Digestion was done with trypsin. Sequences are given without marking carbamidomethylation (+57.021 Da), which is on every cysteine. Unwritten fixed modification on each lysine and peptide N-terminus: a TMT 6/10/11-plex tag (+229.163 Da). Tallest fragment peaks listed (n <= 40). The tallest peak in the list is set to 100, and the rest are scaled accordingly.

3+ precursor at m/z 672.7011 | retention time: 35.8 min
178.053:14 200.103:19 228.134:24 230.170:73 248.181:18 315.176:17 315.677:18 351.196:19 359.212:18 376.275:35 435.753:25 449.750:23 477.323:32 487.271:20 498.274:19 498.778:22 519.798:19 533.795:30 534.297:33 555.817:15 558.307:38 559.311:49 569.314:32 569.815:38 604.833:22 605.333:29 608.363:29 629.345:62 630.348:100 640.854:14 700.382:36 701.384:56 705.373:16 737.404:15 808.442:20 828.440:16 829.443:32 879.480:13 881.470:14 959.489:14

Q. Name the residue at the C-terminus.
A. Lysine (K).

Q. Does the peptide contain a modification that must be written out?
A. No modifications to list.

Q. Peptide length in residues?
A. A total of 16 residues.

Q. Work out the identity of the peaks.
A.
y1	376.275
y2	477.323
y3	608.363
y4	737.404
y5	808.442
y6	879.480
b7²⁺	449.750
b8²⁺	498.274
b9²⁺	533.795
b10²⁺	569.314
b11²⁺	604.833
b7-NH3	881.470
tag ion	230.170
b8²⁺ iso1	498.778
b9²⁺ iso1	534.297
b10²⁺ iso1	569.815
b11²⁺ iso1	605.333

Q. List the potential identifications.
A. {"GRAPTGEPAAAAEMTK": 0.99}

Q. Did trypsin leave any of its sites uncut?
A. It contains 1, located after R2.